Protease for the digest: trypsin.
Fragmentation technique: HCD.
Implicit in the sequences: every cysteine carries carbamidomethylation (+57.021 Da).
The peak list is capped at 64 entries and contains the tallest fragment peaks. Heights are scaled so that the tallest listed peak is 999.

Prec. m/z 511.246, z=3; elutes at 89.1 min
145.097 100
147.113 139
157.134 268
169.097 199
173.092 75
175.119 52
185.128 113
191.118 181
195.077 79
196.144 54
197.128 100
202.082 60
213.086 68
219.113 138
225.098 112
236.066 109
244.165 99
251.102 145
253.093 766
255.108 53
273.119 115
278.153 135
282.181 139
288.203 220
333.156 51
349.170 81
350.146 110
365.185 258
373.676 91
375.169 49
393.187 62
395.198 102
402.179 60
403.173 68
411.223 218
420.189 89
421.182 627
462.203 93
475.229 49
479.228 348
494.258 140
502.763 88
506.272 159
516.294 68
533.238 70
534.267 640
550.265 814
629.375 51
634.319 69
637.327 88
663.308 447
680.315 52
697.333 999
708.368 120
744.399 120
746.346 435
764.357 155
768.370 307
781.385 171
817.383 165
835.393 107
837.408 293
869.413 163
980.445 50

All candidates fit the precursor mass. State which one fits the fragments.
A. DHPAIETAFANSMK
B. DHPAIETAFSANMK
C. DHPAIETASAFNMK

A, which is DHPAIETAFANSMK. b and y ions matched: 16 for A, 14 for B and 13 for C.

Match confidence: 0.99
Annotated peaks: y(1) +K = 147.11; y(2) +M = 278.15; y(3) +S = 365.19; y(4) +N = 479.23; y(5) +A = 550.27; y(6) +F = 697.33; y(6)^2 = 349.17; y(7) +A = 768.37; y(8) +T = 869.41; b(2) +DH = 253.09; b(3) +P = 350.15; b(4) +A = 421.18; b(5) +I = 534.27; b(6) +E = 663.31; b(7) +T = 764.36; b(8) +A = 835.39; y(4)-17 = 462.20; y(5)-17 = 533.24; y(9)-18 = 980.45; b(4)-18 = 403.17; b(7)-18 = 746.35; b(7)-18^2 = 373.68; b(8)-18 = 817.38; a(2) = 225.10; a(4) = 393.19; a(5) = 506.27; internal TA-28 = 145.10; internal AI-28 = 157.13; internal PA = 169.10; internal TA = 173.09; internal AI = 185.13; internal AF-28 = 191.12; internal NS = 202.08; internal AF = 219.11; internal ANS-18 = 255.11; internal ANS = 273.12; internal PAI = 282.18; internal FAN = 333.16; internal PAIE = 411.22; internal FANS = 420.19